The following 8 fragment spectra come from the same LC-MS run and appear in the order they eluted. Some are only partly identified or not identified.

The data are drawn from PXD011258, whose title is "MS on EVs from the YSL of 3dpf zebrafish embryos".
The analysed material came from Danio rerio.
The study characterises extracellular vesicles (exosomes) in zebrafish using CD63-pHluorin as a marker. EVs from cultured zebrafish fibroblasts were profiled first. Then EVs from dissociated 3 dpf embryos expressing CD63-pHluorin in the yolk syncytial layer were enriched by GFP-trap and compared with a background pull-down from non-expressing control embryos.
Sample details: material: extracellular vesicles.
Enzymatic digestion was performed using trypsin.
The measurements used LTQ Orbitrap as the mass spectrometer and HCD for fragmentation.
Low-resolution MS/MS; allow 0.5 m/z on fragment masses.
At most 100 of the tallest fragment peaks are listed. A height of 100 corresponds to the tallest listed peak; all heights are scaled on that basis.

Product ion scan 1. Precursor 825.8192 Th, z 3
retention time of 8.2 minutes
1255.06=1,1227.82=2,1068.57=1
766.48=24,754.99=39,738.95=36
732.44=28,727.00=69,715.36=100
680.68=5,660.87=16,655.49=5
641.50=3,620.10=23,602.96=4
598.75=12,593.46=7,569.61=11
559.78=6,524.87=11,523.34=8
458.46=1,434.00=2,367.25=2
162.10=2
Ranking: none found
Neutral mass: 2474.436 Da

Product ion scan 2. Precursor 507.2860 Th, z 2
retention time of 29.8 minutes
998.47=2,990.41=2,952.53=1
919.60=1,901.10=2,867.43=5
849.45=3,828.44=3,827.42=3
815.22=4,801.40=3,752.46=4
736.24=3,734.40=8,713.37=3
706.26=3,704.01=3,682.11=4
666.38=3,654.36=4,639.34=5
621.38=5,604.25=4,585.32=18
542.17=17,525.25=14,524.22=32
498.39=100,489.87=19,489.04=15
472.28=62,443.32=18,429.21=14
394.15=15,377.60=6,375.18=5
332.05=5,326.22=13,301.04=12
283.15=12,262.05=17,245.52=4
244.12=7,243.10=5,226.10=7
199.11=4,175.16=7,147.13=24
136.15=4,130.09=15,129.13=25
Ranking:
1. DNAKIIDPK, 65%
Neutral mass: 1012.557 Da
Ion assignments:
m/z 129.13: y1-H2O
m/z 147.13: y1
m/z 226.10: y2-H2O
m/z 244.12: y2
m/z 283.15: b3-H2O
m/z 301.04: b3
m/z 429.21: b4
m/z 472.28: y4
m/z 498.39: p-H2O²⁺
m/z 524.22: b5-H2O
m/z 542.17: b5
m/z 585.32: y5
m/z 713.37: y6
m/z 752.46: b7-H2O
m/z 849.45: b8-H2O
m/z 867.43: b8

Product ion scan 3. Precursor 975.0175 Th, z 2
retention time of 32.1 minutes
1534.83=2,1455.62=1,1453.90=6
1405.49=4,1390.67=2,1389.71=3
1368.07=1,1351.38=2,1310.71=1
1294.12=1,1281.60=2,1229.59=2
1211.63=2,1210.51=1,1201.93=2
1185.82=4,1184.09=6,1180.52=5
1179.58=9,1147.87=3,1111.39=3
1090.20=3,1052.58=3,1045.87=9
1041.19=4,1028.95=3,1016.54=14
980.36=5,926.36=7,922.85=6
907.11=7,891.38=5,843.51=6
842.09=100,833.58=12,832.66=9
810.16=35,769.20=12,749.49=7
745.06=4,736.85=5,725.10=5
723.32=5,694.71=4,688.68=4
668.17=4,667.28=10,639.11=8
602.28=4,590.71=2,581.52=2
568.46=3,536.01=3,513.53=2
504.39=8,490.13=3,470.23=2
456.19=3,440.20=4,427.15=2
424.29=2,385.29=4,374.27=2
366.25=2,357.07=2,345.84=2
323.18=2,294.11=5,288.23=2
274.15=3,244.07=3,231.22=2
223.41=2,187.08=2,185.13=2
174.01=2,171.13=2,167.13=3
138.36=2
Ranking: unidentified
Neutral mass: 1948.020 Da

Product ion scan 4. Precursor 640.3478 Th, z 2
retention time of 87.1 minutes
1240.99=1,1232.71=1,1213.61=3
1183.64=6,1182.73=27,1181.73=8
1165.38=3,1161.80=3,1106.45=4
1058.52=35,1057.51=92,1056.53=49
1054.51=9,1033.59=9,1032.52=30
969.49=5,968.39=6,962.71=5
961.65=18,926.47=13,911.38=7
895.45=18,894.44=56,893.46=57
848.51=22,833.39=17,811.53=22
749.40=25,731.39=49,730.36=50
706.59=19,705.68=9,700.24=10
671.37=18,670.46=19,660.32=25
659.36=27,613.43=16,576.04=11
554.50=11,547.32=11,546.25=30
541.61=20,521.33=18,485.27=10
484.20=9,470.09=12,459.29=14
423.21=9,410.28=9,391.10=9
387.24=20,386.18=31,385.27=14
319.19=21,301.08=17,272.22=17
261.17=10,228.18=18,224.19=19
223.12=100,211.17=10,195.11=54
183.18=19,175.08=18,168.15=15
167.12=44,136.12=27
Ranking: unidentified
Neutral mass: 1278.681 Da

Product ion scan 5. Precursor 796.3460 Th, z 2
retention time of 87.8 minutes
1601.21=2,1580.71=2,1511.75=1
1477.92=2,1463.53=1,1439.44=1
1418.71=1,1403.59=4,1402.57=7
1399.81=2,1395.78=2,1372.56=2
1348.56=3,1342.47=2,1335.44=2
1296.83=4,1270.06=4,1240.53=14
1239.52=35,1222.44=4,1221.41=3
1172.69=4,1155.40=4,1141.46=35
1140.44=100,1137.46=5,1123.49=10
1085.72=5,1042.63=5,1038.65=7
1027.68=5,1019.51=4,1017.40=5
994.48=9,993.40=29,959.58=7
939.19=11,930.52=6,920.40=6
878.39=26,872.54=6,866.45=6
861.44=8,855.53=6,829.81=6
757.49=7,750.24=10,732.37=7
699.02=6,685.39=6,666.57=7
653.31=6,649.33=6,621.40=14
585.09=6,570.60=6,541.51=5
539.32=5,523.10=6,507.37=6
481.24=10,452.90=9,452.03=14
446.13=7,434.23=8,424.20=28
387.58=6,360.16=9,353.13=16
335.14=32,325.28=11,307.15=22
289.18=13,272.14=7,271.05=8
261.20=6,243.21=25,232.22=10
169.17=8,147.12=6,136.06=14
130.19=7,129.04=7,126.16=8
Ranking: no confident match
Neutral mass: 1590.677 Da

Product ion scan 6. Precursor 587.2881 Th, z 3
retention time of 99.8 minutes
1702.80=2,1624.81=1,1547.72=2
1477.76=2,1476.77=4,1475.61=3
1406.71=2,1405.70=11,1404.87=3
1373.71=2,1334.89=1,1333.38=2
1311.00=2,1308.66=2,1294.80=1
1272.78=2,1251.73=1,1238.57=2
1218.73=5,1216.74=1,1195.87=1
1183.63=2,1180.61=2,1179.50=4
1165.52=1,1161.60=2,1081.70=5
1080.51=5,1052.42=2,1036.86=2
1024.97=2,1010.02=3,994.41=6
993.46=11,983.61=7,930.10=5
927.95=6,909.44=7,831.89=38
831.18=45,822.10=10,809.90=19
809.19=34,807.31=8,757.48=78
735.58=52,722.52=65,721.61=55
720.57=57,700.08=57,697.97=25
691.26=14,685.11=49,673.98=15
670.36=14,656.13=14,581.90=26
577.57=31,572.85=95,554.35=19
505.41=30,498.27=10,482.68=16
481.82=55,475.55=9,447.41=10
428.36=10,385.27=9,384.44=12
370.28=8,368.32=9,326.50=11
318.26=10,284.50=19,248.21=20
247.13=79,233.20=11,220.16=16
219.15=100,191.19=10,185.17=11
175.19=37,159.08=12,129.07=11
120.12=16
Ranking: unidentified
Neutral mass: 1758.842 Da

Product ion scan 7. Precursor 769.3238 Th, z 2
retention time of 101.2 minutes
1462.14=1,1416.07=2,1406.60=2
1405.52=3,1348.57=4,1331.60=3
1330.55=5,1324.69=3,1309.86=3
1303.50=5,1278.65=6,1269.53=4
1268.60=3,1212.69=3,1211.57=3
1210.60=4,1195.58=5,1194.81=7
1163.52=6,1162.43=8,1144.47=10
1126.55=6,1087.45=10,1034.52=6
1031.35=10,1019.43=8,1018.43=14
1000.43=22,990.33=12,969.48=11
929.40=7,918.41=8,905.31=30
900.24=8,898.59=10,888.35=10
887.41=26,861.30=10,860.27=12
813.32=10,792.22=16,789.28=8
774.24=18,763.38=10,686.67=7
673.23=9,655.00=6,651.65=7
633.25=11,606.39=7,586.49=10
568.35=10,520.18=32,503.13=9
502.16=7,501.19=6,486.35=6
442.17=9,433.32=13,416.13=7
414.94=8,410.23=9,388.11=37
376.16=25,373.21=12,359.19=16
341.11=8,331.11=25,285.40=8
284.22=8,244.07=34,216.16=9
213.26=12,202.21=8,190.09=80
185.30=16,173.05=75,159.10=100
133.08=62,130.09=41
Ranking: unidentified
Neutral mass: 1536.633 Da

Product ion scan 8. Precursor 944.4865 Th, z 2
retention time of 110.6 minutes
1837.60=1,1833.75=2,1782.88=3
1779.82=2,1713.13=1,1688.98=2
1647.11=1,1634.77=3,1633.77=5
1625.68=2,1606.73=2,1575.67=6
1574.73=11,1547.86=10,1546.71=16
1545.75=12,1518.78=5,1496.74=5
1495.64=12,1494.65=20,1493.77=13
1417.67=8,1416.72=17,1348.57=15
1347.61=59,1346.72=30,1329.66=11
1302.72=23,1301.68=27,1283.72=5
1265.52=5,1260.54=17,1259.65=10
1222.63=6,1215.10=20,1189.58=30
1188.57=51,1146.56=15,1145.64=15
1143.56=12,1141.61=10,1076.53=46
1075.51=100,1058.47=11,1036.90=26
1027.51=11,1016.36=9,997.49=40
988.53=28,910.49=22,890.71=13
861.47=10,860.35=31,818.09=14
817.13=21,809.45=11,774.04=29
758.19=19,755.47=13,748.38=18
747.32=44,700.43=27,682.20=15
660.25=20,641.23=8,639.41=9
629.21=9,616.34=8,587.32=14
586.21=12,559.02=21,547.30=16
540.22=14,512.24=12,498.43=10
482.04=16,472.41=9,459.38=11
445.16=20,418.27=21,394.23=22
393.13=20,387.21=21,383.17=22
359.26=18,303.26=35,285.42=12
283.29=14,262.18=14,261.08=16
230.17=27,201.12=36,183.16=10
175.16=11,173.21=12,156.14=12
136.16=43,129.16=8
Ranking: unidentified
Neutral mass: 1886.958 Da